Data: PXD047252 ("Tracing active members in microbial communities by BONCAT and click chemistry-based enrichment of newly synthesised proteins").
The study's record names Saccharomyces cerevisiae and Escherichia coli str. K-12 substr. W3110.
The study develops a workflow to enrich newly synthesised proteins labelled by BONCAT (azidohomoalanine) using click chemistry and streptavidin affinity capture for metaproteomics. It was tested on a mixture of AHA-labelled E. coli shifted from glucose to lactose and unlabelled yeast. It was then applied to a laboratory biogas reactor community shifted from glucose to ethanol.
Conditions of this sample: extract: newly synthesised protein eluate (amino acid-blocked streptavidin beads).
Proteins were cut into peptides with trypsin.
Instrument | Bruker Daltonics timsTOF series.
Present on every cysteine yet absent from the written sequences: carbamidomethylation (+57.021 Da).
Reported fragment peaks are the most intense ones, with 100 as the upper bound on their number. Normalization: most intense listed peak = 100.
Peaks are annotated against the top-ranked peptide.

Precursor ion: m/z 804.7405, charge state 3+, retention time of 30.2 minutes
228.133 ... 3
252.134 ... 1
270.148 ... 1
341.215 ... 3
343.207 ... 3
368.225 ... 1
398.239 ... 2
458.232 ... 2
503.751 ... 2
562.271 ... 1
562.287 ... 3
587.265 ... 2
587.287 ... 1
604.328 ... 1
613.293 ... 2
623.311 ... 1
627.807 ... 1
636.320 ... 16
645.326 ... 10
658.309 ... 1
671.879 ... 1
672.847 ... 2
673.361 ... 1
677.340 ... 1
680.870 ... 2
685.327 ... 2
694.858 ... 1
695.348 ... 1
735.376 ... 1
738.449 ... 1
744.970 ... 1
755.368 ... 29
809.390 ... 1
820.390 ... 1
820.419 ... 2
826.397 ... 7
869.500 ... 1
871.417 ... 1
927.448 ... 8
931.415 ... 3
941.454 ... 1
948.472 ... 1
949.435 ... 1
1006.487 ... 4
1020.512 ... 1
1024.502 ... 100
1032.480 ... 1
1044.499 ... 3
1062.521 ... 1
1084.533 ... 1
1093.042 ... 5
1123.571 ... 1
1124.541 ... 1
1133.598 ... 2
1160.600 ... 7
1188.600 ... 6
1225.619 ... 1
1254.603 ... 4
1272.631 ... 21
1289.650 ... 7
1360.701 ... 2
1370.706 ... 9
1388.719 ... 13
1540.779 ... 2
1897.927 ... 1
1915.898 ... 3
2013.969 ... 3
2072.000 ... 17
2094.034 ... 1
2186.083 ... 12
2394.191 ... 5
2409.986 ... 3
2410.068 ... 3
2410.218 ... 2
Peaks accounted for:
* 1024.502 = y10
* 755.368 = y7
* 1272.631 = b11-17
* 2072.000 = y19
* 636.320 = b11-18(2+)
* 1388.719 = b12
* 645.326 = b11(2+)
* 1370.706 = b12-18
* 927.448 = y9
* 1160.600 = a10
* 826.397 = y8
* 1289.650 = b11
* 1188.600 = b10
* 1093.042 = y20(2+)
* 1006.487 = y10-18
* 562.287 = y11(2+)
* 341.215 = b3
* 343.207 = y3
* 228.133 = b2
* 1915.898 = y17
* 685.327 = y13-18(2+)
* 458.232 = y4
* 503.751 = y10-18(2+)
* 820.419 = b15-18(2+)
* 398.239 = b4
* 1897.927 = y17-18
* 658.309 = y6
* 1062.521 = b20-17(2+)
* 1123.571 = y11
* 694.858 = b12(2+)
* 809.390 = y8-17
* 587.287 = y5
* 1084.533 = y20-17(2+)
Candidate: NIIGVERNEYTVPTAPAEDAPR [99%]
PTMs: none | Molecular formula: C104H166N30O36 | Monoisotopic mass: 2411.2081 Da | Share of listed intensity explained: 78% | Bonds covered: 14 of 21 | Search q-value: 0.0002 | Species: Escherichia coli | Termini: one end was not made by the enzyme | Order not shown by the fragments: N1-I2, E6-Y10, A20-R22